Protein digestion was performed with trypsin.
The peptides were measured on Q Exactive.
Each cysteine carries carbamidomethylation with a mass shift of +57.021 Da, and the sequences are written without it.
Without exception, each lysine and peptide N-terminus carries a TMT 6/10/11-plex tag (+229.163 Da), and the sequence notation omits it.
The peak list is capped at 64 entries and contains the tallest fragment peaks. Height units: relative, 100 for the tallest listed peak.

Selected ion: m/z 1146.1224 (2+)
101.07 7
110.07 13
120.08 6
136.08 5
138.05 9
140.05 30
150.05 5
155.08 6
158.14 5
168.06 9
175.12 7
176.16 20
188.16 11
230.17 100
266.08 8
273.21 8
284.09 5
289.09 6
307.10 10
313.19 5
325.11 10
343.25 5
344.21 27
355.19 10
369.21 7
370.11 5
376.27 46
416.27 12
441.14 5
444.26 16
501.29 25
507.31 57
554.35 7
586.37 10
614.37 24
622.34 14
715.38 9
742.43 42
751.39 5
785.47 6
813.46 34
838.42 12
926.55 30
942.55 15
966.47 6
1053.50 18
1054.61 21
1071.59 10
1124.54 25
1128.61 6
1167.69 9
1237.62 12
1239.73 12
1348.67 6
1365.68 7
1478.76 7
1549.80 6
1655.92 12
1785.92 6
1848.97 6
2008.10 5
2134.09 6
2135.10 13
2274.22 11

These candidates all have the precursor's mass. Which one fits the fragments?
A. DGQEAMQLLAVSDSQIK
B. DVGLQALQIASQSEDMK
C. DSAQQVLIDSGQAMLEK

Choice B (DVGLQALQIASQSEDMK). The matched b and y ions number 1 for A, 20 for B and 1 for C.

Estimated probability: 99%
Matched peaks: Q immonium at 101.07, tag ion at 230.17, internal-LQA at 313.19, y1 at 376.27, a2 at 416.27, b2 at 444.26, b3 at 501.29, y2 at 507.31, a4 at 586.37, b4 at 614.37, y3 at 622.34, b5 at 742.43, y4 at 751.39, a6 at 785.47, b6 at 813.46, y5 at 838.42, b7 at 926.55, y6 at 966.47, y7 at 1053.50, b8 at 1054.61, y8 at 1124.54, b9 at 1167.69, y9 at 1237.62, y10-NH3 at 1348.67, y10 at 1365.68, y11 at 1478.76, y12 at 1549.80